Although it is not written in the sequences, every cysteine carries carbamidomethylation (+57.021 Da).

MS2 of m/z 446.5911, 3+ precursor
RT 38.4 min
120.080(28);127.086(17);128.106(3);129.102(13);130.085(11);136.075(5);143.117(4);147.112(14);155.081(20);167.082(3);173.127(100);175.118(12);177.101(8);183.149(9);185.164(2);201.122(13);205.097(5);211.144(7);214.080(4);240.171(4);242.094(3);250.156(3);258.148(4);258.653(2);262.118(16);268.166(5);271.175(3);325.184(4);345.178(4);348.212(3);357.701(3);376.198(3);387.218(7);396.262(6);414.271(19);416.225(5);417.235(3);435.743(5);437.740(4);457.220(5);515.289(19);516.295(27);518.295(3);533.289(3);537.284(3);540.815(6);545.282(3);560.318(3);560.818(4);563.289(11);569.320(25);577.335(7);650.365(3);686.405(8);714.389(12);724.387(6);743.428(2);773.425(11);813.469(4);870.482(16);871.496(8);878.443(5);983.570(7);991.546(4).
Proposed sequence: SIGPIGVHYPGIK
ID confidence: firm
PTMs: none | Calculated monoisotopic mass: 1336.7503 Da | Error: +0.9 ppm | Explained intensity: 59% | Observed mass: 1336.751 Da | Order not shown by the fragments: S1-I2, P10-I12
Peak labels:
147.112  y1
414.271  y4
577.335  y5
714.389  y6
357.701  y6++
813.469  y7
870.482  y8
435.743  y8++
983.570  y9
540.815  y10++
569.320  y11++
201.122  b2
258.148  b3
129.102  y1-H2O
130.085  y1-NH3
396.262  y4-H2O
560.318  y5-NH3
560.818  y11-NH3++
743.428  b8-H2O
173.127  a2
127.086  int GP-CO
155.081  int GP
183.149  int PI-CO
211.144  int PI
268.166  int IGP
325.184  int GPIG
457.220  int GVHY
136.075  imm. Y

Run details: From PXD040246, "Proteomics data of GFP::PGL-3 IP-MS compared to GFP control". The biological source of the sample is Caenorhabditis elegans. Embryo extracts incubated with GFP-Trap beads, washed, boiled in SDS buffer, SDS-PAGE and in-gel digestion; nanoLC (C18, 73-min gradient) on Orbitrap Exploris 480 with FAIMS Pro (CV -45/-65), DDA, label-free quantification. Conditions of this sample: material: embryos; treatment: heat stress (26 °C); extract: GFP-Trap immunoprecipitation. Proteolysis: trypsin. The fragmentation method was HCD, and the measurements were made on Orbitrap Exploris 480.